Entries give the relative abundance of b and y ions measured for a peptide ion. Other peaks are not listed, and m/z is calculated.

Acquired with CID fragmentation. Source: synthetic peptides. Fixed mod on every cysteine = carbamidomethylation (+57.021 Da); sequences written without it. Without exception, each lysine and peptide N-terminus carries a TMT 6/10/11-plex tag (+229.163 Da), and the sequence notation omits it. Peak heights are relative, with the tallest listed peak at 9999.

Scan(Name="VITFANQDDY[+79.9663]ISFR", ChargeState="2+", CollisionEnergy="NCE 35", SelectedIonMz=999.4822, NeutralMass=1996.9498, peak_list=[(322.1874,400,"y2"),(329.2386,3300,"b1"),(409.2194,1400,"y3"),(442.3227,5600,"b2"),(498.1971,200,"y7^2"),(522.3035,600,"y4"),(543.3704,3601,"b3"),(619.2479,1700,"y9^2"),(654.7665,100,"y10^2"),(690.4388,6401,"b4"),(728.3007,6601,"y11^2"),(761.4759,4499,"b5"),(765.3331,9999,"y5"),(778.8245,500,"y12^2"),(835.3665,300,"y13^2"),(875.5188,2700,"b6"),(880.3600,9999,"y6"),(1003.5774,700,"b7"),(1118.6044,7201,"b8"),(1123.4456,300,"y8"),(1233.6312,8398,"b9"),(1237.4885,3899,"y9"),(1308.5256,6298,"y10"),(1455.5940,3200,"y11"),(1476.6609,1899,"b10"),(1556.6417,4599,"y12"),(1589.7450,2199,"b11"),(1669.7258,3501,"y13"),(1676.7770,100,"b12"),(1823.8455,800,"b13")])

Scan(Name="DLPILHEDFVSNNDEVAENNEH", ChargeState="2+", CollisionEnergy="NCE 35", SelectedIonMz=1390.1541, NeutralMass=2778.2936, peak_list=[(458.2812,1700,"b2"),(513.2052,1000,"y4"),(555.3340,1100,"b3"),(642.2478,1000,"y5"),(668.4180,3701,"b4"),(713.2849,2600,"y6"),(781.5021,4699,"b5"),(805.4248,100,"b12^2"),(812.3533,1200,"y7"),(862.4463,200,"b13^2"),(918.5610,3300,"b6"),(919.9597,1400,"b14^2"),(941.3959,2300,"y8"),(984.4810,1300,"b15^2"),(999.9066,100,"y17^2"),(1034.0153,1800,"b16^2"),(1047.6036,3000,"b7"),(1056.4229,900,"y9"),(1069.5338,1300,"b17^2"),(1112.9907,100,"y19^2"),(1134.0551,1300,"b18^2"),(1161.5171,900,"y20^2"),(1162.6306,9999,"b8"),(1170.4658,1200,"y10"),(1191.0765,1200,"b19^2"),(1218.0591,3200,"y21^2"),(1248.0980,2199,"b20^2"),(1284.5087,1400,"y11"),(1309.6990,3999,"b9"),(1312.6194,7099,"b21^2"),(1371.5408,2099,"y12"),(1408.7673,4799,"b10"),(1470.6091,1200,"y13"),(1495.7994,900,"b11"),(1609.8423,1999,"b12"),(1617.6776,4099,"y14"),(1723.8853,1500,"b13"),(1732.7045,1400,"y15"),(1838.9122,5000,"b14"),(1861.7471,1200,"y16"),(1967.9548,1500,"b15"),(1998.8060,1700,"y17")])

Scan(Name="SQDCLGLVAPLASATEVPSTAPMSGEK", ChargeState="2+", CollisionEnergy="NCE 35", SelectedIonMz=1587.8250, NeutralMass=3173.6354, peak_list=[(560.2878,1000,"b3"),(562.3398,200,"y3"),(649.3718,300,"y4"),(720.3184,400,"b4"),(833.4025,700,"b5"),(877.4651,2800,"y6"),(890.4240,1200,"b6"),(948.5022,800,"y7"),(1003.5080,2600,"b7"),(1049.5498,500,"y8"),(1102.5764,3899,"b8"),(1136.5819,400,"y9"),(1173.6135,4599,"b9"),(1233.6346,9999,"y10"),(1270.6663,100,"b10"),(1332.7031,1999,"y11"),(1365.6982,200,"y25^2"),(1383.7504,700,"b11"),(1454.7875,1200,"b12"),(1461.7456,700,"y12"),(1541.8195,600,"b13"),(1562.7933,800,"y13"),(1612.8566,300,"b14"),(1633.8304,600,"y14"),(1713.9043,300,"b15"),(1720.8624,1100,"y15"),(1791.8995,500,"y16"),(1842.9469,1800,"b16"),(1904.9836,100,"y17"),(1942.0153,5000,"b17")])

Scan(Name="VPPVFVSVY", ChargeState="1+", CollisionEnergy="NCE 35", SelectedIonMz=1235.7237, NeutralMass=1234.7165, peak_list=[(622.4125,500,"b4"),(769.4810,900,"b5"),(868.5494,1400,"b6"),(907.4924,9999,"y8"),(955.5814,1200,"b7"),(1054.6498,2500,"b8")])

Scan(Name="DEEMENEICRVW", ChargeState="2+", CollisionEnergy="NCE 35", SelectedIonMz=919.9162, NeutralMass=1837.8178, peak_list=[(345.1971,1600,"b1"),(460.2667,300,"y3"),(474.2397,1300,"b2"),(603.2823,2199,"b3"),(620.2973,1000,"y4"),(733.3814,2400,"y5"),(734.3228,1899,"b4"),(747.8212,100,"y11^2"),(768.3370,9999,"b10^2"),(817.8712,5097,"b11^2"),(862.4240,800,"y6"),(863.3654,3000,"b5"),(976.4669,2700,"y7"),(977.4083,1899,"b6"),(1105.5095,900,"y8"),(1106.4509,4099,"b7"),(1219.5350,2500,"b8"),(1236.5500,1999,"y9"),(1365.5925,1200,"y10"),(1379.5657,600,"b9"),(1494.6351,1500,"y11")])

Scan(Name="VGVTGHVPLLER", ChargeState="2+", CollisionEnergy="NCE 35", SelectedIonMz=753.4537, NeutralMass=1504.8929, peak_list=[(329.2386,2400,"b1"),(386.2601,3300,"b2"),(390.7319,1300,"b6^2"),(417.2456,600,"y3"),(440.2661,1000,"b7^2"),(485.3285,3798,"b3"),(488.7925,900,"b8^2"),(530.3297,500,"y4"),(545.3345,1300,"b9^2"),(560.8273,700,"y10^2"),(586.3762,2400,"b4"),(589.3380,1200,"y11^2"),(601.8766,600,"b10^2"),(627.3824,6899,"y5"),(643.3976,2800,"b5"),(666.3979,1500,"b11^2"),(726.4509,3300,"y6"),(780.4565,6401,"b6"),(863.5098,1800,"y7"),(879.5250,9999,"b7"),(920.5312,4299,"y8"),(976.5778,200,"b8"),(1021.5789,7201,"y9"),(1089.6617,900,"b9"),(1120.6473,1100,"y10"),(1177.6688,7597,"y11"),(1202.7458,800,"b10"),(1331.7885,3798,"b11")])